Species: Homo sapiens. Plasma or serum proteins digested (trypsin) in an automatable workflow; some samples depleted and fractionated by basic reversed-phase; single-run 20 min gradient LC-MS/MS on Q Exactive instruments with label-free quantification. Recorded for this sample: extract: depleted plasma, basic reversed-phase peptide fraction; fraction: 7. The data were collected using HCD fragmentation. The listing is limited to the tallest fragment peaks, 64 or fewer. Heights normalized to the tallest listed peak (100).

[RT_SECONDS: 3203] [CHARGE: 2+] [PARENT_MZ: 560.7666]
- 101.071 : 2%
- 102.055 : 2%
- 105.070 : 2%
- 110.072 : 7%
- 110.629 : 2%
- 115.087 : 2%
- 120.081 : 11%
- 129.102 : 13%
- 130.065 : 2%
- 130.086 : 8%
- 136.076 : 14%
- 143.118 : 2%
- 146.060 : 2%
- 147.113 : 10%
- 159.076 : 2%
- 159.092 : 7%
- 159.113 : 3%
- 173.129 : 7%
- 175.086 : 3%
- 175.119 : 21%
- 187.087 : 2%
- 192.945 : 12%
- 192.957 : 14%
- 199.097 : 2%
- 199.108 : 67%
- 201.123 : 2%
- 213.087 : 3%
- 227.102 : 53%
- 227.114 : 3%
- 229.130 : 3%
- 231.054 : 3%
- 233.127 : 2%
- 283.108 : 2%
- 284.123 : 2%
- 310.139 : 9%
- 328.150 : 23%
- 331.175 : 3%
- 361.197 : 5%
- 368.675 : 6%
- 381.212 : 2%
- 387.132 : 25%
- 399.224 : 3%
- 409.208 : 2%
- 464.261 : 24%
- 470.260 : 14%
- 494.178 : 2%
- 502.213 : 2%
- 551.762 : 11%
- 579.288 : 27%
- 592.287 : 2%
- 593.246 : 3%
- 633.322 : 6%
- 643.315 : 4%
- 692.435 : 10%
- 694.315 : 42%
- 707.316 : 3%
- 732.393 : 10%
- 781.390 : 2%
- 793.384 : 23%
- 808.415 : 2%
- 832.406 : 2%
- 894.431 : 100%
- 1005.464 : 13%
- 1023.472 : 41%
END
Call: PETVDDAFAR [0.99]
Mods: none | Chemical formula: C48H73N13O18 | Share of listed intensity explained: 68% | Species: Homo sapiens | Stretches of unproven order: A7-A9
Identified fragments: 175.119 [y1 +R] | 464.261 [y4 +AFA] | 579.288 [y5 +D] | 694.315 [y6 +D] | 793.384 [y7 +V] | 894.431 [y8 +T] | 1023.472 [y9 +E] | 227.102 [b2 +PE] | 328.150 [b3 +T] | 229.130 [y2-NH3] | 1005.464 [y9-H2O] | 310.139 [b3-H2O] | 409.208 [b4-H2O] | 199.108 [a2] | 551.762 [prec-H2O²⁺] | 173.129 [int(TV-CO)] | 201.123 [int(TV)] | 102.055 [imm. E] | 120.081 [imm. F]